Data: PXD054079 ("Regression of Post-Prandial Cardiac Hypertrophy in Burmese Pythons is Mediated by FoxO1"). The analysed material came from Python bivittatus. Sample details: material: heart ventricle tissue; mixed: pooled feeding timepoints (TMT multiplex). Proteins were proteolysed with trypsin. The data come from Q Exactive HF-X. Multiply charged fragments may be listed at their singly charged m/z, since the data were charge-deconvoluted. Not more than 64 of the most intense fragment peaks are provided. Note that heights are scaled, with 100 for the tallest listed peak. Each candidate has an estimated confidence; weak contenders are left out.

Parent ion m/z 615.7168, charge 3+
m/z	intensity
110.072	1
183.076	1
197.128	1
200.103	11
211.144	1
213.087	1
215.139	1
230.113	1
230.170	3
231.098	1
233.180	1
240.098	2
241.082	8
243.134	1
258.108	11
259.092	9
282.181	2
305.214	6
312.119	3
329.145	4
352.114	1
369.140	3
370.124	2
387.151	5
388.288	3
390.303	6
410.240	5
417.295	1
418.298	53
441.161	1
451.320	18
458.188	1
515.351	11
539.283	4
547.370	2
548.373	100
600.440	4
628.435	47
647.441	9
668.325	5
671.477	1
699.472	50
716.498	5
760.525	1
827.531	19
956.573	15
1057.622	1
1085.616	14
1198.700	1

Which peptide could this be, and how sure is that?
(+304.21)-IPLAQEEIVPK(+304.21), probability 99%

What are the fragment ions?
{"internal VP": 197.128, "internal AQ": 200.103, "internal PL": 211.144, "internal EI-CO": 215.139, "internal QE-CO": 230.113, "internal EE-CO": 231.098, "internal QE-H2O": 240.098, "internal EE-H2O": 241.082, "internal EI": 243.134, "internal QE": 258.108, "internal EE": 259.092, "internal PLA": 282.181, "cleaved tag": 305.214, "internal AQE": 329.145, "internal QEE-H2O": 369.140, "internal QEE": 387.151, "a1": 390.303, "internal PLAQ": 410.240, "b1": 418.298, "y1": 451.320, "internal AQEE": 458.188, "b2": 515.351, "internal PLAQE": 539.283, "y2": 548.373, "a3": 600.440, "b3": 628.435, "y3": 647.441, "internal PLAQEE": 668.325, "a4": 671.477, "b4": 699.472, "y4": 760.525, "b5": 827.531, "b6": 956.573, "a7": 1057.622, "b7": 1085.616, "b8": 1198.700}

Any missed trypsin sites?
Zero missed sites.

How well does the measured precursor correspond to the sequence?
Compared with the calculated m/z (615.7162), the error amounts to +0.9 ppm.